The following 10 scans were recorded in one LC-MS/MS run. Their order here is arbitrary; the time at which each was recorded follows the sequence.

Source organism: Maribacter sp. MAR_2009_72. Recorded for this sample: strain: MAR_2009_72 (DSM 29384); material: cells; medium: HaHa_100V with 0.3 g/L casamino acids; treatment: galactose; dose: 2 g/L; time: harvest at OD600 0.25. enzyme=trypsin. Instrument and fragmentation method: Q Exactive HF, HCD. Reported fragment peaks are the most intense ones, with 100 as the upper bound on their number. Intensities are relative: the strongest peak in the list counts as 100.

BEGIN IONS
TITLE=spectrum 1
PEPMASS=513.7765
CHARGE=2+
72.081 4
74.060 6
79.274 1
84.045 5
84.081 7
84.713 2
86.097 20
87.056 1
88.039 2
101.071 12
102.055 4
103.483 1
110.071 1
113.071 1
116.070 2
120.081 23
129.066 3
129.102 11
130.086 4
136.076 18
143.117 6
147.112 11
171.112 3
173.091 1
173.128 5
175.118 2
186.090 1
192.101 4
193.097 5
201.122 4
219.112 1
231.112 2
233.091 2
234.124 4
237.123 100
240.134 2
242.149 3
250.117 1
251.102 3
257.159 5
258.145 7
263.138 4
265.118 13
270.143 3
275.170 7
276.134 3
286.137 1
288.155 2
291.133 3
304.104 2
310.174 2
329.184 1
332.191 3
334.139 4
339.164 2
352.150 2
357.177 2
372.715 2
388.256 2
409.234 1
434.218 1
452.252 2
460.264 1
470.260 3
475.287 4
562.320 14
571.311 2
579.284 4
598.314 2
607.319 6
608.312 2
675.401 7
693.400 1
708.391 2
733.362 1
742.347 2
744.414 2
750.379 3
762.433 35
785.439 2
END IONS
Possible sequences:
  TYSLSSLQK: very high, 99%
Fragment assignments:
- 74.060: a1
- 84.045: imm. Q-NH3
- 84.081: imm. K-NH3
- 86.097: imm. L/I
- 101.071: imm. Q
- 129.102: y1-H2O
- 130.086: y1-NH3
- 136.076: imm. Y
- 147.112: y1
- 173.128: internal SL-CO
- 201.122: internal SL
- 233.091: internal YS-H2O
- 237.123: a2
- 242.149: internal LQ
- 251.102: internal YS
- 257.159: y2-H2O
- 258.145: y2-NH3
- 265.118: b2
- 270.143: internal SLS-H2O
- 275.170: y2
- 288.155: internal SLS
- 329.184: internal SLQ
- 334.139: b3-H2O
- 352.150: b3
- 372.715: y7-H2O^2+
- 388.256: y3
- 475.287: y4
- 562.320: y5
- 675.401: y6
- 762.433: y7
Elution time: 36.0 minutes

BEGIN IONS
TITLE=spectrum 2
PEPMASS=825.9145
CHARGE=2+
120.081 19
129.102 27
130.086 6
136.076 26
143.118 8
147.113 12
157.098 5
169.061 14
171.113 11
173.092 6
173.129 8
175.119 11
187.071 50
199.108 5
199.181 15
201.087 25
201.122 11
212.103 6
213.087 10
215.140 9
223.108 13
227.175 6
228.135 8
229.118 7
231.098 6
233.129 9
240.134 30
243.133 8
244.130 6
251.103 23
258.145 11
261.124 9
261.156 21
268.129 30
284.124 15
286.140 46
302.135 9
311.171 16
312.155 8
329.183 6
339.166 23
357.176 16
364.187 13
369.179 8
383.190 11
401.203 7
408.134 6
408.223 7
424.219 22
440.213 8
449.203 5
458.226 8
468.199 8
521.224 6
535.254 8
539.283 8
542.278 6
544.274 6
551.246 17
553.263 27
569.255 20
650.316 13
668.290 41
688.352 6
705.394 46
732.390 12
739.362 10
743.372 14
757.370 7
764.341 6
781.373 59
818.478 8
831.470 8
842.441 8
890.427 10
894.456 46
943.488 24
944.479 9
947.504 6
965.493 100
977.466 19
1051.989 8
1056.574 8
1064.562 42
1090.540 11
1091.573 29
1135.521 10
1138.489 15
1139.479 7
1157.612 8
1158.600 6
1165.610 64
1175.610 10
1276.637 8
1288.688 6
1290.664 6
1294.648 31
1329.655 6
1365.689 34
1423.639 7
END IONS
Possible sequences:
  EGVAETVAILDEYNK: very high, 99%
Fragment assignments:
- 129.102: y1-H2O
- 130.086: y1-NH3
- 136.076: imm. Y
- 143.118: internal VA-CO
- 147.113: y1
- 157.098: internal GV
- 169.061: b2-H2O
- 171.113: internal VA
- 173.092: internal AE-CO
- 173.129: internal TV-CO
- 187.071: b2
- 199.181: internal IL-CO
- 201.087: internal AE
- 201.122: internal TV
- 213.087: internal ET-H2O
- 227.175: internal IL
- 228.135: internal GVA
- 229.118: internal LD
- 231.098: internal ET
- 244.130: y2-NH3
- 258.145: a3
- 261.156: y2
- 268.129: b3-H2O
- 284.124: internal AET-H2O
- 286.140: b3
- 302.135: internal AET
- 329.183: a4
- 339.166: b4-H2O
- 357.176: b4
- 401.203: internal VAET
- 424.219: y3
- 521.224: internal LDEY
- 535.254: y4-H2O
- 553.263: y4
- 569.255: b6-H2O
- 668.290: y5
- 739.362: b8-H2O
- 757.370: b8
- 764.341: y6-NH3
- 781.373: y6
- 894.456: y7
- 965.493: y8
- 1064.562: y9
- 1165.610: y10
- 1276.637: y11-H2O
- 1294.648: y11
- 1365.689: y12
Probable second peptide in the scan: TPYSLISGGDGSALWK [z=2] - b2 199.108, b4 449.203, y10 977.466, b12 1135.521, y13 1290.664
Elution time: 64.5 minutes

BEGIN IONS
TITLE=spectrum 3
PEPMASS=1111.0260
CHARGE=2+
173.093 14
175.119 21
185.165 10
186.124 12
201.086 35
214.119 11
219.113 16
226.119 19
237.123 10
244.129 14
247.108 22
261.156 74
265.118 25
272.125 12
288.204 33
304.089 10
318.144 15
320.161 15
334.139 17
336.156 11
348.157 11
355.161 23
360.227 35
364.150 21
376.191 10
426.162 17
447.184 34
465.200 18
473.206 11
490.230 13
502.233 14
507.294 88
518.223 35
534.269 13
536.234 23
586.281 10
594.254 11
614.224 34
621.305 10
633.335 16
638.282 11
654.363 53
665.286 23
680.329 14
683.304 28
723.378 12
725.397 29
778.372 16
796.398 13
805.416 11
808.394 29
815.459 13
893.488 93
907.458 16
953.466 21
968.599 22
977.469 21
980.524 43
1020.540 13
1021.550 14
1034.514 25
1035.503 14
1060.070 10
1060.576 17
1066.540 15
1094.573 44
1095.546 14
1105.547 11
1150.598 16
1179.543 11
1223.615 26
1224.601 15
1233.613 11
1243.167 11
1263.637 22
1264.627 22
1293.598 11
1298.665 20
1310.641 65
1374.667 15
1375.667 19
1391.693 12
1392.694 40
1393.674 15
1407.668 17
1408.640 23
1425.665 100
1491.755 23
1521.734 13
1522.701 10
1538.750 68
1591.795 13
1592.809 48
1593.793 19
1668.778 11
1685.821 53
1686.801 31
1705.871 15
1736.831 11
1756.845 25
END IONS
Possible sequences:
  AEYTAFLDSENSPAAFFVNK: very high, 99%
Fragment assignments:
- 173.093: a2
- 186.124: internal VN-CO
- 201.086: b2
- 214.119: internal VN
- 219.113: internal AF
- 237.123: internal YT-CO
- 244.129: y2-NH3
- 247.108: internal YT-H2O
- 261.156: y2
- 265.118: internal YT
- 320.161: internal TAF
- 336.156: a3
- 360.227: y3
- 364.150: b3
- 447.184: b4-H2O
- 465.200: b4
- 507.294: y4
- 518.223: b5-H2O
- 534.269: internal PAAFF
- 536.234: b5
- 654.363: y5
- 665.286: b6-H2O
- 683.304: b6
- 725.397: y6
- 778.372: b7-H2O
- 796.398: b7
- 893.488: y8
- 980.524: y9
- 1094.573: y10
- 1223.615: y11
- 1293.598: y12-NH3
- 1310.641: y12
- 1407.668: y13-H2O
- 1408.640: y13-NH3
- 1425.665: y13
- 1521.734: y14-NH3
- 1538.750: y14
- 1668.778: y15-NH3
- 1685.821: y15
- 1756.845: y16
Elution time: 75.9 minutes

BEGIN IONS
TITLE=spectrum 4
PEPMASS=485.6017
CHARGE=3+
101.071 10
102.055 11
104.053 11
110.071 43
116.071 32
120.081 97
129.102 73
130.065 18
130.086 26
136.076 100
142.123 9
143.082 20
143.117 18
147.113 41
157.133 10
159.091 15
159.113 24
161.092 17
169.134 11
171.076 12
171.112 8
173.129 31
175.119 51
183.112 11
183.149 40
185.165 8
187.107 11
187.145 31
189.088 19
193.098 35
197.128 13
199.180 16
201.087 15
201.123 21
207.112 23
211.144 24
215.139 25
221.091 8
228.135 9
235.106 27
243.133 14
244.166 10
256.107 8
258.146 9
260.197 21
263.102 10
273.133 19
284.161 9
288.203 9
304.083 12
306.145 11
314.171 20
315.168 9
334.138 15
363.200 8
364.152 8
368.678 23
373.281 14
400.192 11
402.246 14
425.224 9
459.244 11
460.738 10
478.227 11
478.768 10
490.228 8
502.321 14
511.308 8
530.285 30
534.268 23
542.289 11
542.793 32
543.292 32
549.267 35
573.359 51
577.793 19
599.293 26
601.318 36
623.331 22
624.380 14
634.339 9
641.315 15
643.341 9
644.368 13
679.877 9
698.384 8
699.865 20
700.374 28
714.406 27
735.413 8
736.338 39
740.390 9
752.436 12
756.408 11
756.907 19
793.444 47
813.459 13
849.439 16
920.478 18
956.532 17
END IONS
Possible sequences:
  SKDFALGYAELLK: very high, 99%
Fragment assignments:
- 102.055: imm. E
- 120.081: imm. F
- 129.102: y1-H2O
- 130.086: y1-NH3
- 136.076: imm. Y
- 147.113: y1
- 187.145: y3^2+
- 260.197: y2
- 314.171: internal AEL
- 334.138: internal DFA
- 364.152: internal YAE
- 373.281: y3
- 478.227: b4
- 502.321: y4
- 549.267: b5
- 573.359: y5
- 793.444: y7
Elution time: 57.1 minutes

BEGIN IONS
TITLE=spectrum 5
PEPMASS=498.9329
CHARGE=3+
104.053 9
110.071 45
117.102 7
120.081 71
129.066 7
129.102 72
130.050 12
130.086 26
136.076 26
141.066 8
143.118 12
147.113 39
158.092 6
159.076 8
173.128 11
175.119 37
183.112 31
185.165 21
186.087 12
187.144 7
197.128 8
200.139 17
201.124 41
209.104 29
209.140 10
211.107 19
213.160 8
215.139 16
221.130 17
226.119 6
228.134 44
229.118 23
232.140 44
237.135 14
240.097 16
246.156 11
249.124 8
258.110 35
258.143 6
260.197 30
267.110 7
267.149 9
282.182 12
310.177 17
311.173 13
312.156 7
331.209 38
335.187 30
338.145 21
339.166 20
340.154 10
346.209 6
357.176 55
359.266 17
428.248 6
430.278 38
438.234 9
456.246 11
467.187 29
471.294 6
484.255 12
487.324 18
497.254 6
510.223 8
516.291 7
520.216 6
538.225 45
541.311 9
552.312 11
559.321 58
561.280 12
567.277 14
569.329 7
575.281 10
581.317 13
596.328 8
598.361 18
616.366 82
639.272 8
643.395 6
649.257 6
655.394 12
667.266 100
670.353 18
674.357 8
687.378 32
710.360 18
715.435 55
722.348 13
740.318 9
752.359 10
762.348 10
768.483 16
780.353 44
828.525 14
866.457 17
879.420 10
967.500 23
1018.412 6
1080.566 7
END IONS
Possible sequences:
  AHEEAELVEQVIK: very high, 99%
Fragment assignments:
- 110.071: imm. H
- 129.102: y1-H2O
- 130.086: y1-NH3
- 147.113: y1
- 209.104: b2
- 260.197: y2
- 338.145: b3
- 339.166: internal VEQ-H2O
- 357.176: internal VEQ
- 359.266: y3
- 456.246: internal VEQV
- 467.187: b4
- 487.324: y4
- 520.216: b5-H2O
- 538.225: b5
- 598.361: y5-H2O
- 616.366: y5
- 639.272: a6
- 649.257: b6-H2O
- 667.266: b6
- 715.435: y6
- 752.359: a7
- 762.348: b7-H2O
- 780.353: b7
- 828.525: y7
- 879.420: b8
Elution time: 47.6 minutes

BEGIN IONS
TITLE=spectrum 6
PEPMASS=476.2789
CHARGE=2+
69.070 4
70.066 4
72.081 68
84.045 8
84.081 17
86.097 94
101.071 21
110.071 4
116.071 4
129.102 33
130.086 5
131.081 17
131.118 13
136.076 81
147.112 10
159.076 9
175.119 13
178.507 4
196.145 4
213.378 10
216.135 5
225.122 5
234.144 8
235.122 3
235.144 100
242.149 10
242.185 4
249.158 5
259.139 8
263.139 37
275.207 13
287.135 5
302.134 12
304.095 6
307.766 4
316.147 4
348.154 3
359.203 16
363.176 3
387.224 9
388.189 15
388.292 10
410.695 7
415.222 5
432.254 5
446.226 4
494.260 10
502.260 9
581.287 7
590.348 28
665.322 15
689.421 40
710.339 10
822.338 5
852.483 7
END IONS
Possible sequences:
  VYVSDIKK: very high, 99%
Fragment assignments:
- 72.081: imm. V
- 84.081: imm. K-NH3
- 86.097: imm. L/I
- 129.102: y1-H2O
- 130.086: y1-NH3
- 136.076: imm. Y
- 147.112: y1
- 235.144: a2
- 242.185: internal IK
- 263.139: b2
- 275.207: y2
- 302.134: internal VSD
- 316.147: internal SDI
- 388.292: y3
- 590.348: y5
- 689.421: y6
- 852.483: y7
Elution time: 18.9 minutes

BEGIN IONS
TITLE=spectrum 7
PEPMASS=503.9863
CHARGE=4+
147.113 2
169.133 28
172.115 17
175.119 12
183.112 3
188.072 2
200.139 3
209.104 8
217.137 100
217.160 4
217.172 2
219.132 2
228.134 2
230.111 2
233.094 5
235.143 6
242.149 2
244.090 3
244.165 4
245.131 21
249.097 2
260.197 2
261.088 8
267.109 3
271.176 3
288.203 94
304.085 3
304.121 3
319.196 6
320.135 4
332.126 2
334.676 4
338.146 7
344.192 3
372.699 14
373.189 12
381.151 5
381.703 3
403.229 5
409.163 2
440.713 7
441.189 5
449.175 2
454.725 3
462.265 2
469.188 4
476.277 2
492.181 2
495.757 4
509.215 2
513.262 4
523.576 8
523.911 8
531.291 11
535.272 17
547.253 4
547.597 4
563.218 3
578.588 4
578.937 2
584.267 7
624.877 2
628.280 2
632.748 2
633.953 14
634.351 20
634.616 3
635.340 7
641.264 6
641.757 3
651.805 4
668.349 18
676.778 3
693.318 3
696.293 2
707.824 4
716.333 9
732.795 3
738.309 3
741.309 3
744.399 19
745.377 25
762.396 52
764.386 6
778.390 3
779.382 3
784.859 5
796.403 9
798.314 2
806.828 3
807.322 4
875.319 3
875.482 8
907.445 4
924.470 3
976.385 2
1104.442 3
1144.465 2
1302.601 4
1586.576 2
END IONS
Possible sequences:
  IMEAHENYTQQHQDIR: very high, 99%
Fragment assignments:
- 175.119: y1
- 209.104: internal AH
- 217.137: a2
- 230.111: internal TQ
- 233.094: internal ME-CO
- 244.090: internal EN
- 245.131: b2
- 249.097: internal HE-H2O
- 261.088: internal ME
- 267.109: internal HE
- 271.176: y2-NH3
- 288.203: y2
- 320.135: internal EAH-H2O
- 332.126: internal MEA
- 334.676: y5^2+
- 338.146: internal EAH
- 381.151: internal HEN
- 403.229: y3
- 469.188: internal MEAH
- 513.262: y8^2+
- 523.576: y12^3+
- 523.911: y12^3+ iso1
- 531.291: y4
- 547.253: y13^3+
- 633.953: y15^3+
- 651.805: y10^2+
- 668.349: y5
- 707.824: y11-NH3^2+
- 716.333: y11^2+
- 778.390: y6-H2O
- 779.382: y6-NH3
- 784.859: y12^2+
- 796.403: y6
- 907.445: y7-NH3
- 924.470: y7
- 1302.601: y10
Elution time: 24.8 minutes

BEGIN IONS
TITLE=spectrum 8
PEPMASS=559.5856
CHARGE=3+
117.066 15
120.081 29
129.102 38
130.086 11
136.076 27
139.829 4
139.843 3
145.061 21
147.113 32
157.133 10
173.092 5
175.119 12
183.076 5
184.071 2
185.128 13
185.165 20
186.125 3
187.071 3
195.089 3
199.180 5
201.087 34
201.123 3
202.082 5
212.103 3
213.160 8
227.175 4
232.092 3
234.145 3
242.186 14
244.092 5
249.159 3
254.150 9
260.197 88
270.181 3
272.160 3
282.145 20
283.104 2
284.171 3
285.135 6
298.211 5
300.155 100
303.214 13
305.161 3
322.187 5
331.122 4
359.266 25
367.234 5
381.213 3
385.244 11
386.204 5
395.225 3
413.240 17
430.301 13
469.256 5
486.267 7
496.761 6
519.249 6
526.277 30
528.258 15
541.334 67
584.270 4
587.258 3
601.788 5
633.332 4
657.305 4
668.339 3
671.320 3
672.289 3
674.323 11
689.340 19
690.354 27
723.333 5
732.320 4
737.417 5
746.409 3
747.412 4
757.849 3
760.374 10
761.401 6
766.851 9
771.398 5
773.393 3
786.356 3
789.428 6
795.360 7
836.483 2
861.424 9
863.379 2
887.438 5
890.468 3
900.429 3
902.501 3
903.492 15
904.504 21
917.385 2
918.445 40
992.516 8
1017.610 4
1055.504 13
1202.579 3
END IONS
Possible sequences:
  SGSNEFHGTAYGFFR: very high, 99%
Fragment assignments:
- 117.066: a2
- 120.081: imm. F
- 136.076: imm. Y
- 145.061: b2
- 175.119: y1
- 232.092: b3
- 305.161: y2-NH3
- 322.187: y2
- 331.122: internal SNE
- 469.256: y3
- 519.249: y9-H2O^2+
- 526.277: y4
- 528.258: y9^2+
- 601.788: y10^2+
- 657.305: y11-H2O^2+
- 689.340: y5
- 723.333: y12^2+
- 757.849: y13-H2O^2+
- 760.374: y6
- 766.851: y13^2+
- 786.356: y14-H2O^2+
- 795.360: y14^2+
- 861.424: y7
- 900.429: y8-H2O
- 918.445: y8
- 1055.504: y9
- 1202.579: y10
Elution time: 46.4 minutes

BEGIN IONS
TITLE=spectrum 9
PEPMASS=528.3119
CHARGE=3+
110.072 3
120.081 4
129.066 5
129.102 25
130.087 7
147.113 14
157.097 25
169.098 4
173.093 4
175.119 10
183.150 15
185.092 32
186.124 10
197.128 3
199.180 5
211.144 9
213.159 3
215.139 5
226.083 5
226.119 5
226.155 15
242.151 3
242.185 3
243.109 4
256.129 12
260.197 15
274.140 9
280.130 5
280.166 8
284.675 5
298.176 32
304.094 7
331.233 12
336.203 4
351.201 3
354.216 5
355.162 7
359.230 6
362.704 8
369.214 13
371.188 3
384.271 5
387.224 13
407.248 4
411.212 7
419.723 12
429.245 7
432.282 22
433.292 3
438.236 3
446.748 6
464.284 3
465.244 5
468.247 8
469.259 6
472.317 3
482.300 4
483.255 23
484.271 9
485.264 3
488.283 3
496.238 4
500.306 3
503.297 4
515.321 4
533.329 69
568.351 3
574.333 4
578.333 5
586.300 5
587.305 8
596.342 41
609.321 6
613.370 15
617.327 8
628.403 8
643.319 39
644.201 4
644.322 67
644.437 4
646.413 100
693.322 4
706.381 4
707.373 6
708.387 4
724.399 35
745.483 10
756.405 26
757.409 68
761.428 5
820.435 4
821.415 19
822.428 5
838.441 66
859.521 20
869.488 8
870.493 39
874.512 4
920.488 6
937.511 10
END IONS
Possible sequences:
  KPQELQNVLTTALK: very high, 99%
Fragment assignments:
- 129.102: y1-H2O
- 130.087: y1-NH3
- 147.113: y1
- 169.098: b3-NH3^2+
- 173.093: internal TA
- 197.128: internal LT-H2O
- 213.159: internal VL
- 215.139: internal LT
- 226.119: internal PQ
- 226.155: b2
- 242.151: internal LQ
- 242.185: y2-H2O
- 243.109: internal QN
- 256.129: internal TTA-H2O
- 260.197: y2
- 274.140: internal TTA
- 331.233: y3
- 336.203: b3-H2O
- 354.216: b3
- 355.162: internal PQE
- 362.704: b6^2+
- 387.224: internal LTTA
- 411.212: b7-NH3^2+
- 419.723: b7^2+
- 432.282: y4
- 465.244: b4-H2O
- 468.247: internal PQEL
- 469.259: b8^2+
- 483.255: b4
- 515.321: y5-H2O
- 533.329: y5
- 578.333: b5-H2O
- 596.342: b5
- 628.403: y6-H2O
- 646.413: y6
- 706.381: b6-H2O
- 707.373: b6-NH3
- 724.399: b6
- 745.483: y7
- 820.435: b7-H2O
- 821.415: b7-NH3
- 838.441: b7
- 859.521: y8
- 920.488: b8-NH3
- 937.511: b8
Probable second peptide in the scan: SPIIGTFYR [z=2] - y1 175.119, b2 185.092, b3 298.176, y4 586.300, y5 643.319, y6 756.405, y7 869.488
Elution time: 48.0 minutes

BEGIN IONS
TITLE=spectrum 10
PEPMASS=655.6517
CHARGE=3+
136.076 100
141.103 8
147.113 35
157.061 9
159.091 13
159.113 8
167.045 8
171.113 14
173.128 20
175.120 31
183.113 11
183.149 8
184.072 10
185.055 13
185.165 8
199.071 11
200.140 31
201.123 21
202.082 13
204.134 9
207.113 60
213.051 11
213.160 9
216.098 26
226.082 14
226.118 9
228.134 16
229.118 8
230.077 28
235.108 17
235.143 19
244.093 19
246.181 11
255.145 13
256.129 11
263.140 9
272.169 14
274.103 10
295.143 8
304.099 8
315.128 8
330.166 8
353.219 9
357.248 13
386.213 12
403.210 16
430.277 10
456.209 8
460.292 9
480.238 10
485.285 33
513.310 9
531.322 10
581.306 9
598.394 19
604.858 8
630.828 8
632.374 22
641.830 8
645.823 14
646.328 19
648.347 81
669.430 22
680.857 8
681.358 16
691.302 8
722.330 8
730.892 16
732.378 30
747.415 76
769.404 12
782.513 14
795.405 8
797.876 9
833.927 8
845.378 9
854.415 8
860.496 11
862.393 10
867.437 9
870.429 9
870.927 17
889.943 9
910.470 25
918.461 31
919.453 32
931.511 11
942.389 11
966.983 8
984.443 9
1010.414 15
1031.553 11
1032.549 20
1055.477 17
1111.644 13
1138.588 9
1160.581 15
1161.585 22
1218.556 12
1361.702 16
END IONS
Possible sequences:
  SFSETM(ox)KDLYVYVNPR: very high, 99%
Fragment assignments:
- 136.076: imm. Y
- 175.120: y1
- 207.113: a2
- 235.108: b2
- 255.145: y2-NH3
- 272.169: y2
- 386.213: y3
- 485.285: y4
- 648.347: y5
- 747.415: y6
- 910.470: y7
- 942.389: b8
- 1055.477: b9
- 1138.588: y9
- 1218.556: b10
Elution time: 51.7 minutes